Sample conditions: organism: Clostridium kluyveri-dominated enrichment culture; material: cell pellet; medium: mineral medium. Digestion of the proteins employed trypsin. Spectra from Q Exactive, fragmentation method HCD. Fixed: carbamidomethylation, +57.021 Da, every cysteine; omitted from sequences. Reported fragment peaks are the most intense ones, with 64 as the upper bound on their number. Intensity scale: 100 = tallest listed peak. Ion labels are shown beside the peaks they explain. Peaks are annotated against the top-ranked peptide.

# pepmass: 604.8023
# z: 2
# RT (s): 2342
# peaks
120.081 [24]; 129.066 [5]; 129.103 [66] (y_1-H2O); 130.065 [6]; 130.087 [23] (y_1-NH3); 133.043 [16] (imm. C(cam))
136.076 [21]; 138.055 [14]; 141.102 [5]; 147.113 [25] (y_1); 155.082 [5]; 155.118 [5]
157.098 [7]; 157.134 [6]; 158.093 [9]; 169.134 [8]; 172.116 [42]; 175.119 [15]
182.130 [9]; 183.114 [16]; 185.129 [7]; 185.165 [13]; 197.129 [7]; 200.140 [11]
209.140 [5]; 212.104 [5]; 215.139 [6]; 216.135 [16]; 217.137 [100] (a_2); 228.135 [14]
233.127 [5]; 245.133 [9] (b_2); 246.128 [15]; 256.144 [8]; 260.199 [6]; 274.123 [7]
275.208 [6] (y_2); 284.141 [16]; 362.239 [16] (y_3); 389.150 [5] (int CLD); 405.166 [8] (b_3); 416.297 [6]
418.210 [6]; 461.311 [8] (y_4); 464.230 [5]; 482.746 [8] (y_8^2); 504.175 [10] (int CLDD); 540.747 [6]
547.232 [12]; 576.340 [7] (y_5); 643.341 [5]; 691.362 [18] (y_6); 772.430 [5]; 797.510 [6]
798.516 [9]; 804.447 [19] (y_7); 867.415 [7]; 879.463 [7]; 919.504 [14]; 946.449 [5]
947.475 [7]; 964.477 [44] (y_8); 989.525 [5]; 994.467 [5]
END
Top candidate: MICLDDVSKK
Conf.: 99%
Molecular formula: C50H89N13O17S2
Error: -3.3 ppm
Intensity explained: 47%
Cleavages seen: 8 of 9
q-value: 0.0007
Measured neutral mass: 1207.590 Da
Residues whose order the peaks leave open: M1-I2